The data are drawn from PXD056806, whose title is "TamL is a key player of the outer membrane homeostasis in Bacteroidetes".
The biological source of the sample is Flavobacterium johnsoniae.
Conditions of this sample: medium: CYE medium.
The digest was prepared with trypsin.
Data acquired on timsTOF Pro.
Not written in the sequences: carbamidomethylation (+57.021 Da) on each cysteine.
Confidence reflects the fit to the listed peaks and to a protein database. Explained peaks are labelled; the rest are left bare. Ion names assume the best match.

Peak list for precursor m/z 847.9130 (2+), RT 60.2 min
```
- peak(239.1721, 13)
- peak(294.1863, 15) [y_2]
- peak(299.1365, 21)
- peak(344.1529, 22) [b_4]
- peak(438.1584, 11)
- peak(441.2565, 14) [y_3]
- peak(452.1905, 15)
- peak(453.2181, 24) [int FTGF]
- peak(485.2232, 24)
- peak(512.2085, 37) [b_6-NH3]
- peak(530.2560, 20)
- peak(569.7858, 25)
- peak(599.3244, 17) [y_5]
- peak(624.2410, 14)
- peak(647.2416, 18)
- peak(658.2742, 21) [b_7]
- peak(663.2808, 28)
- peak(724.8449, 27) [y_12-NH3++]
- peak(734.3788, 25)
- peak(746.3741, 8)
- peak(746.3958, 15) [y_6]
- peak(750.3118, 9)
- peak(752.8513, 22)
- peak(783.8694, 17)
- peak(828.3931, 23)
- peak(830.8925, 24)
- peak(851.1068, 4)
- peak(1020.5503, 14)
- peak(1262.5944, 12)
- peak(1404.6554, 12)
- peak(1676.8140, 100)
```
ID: SAANANEYKFTGFFK
Assignment confidence: good
Could also be: none in contention
Modified residues: none; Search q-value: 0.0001; Order not fixed by the main ion series: S1-N4, A5-E7, Y8-K9, T11-G12, F14-K15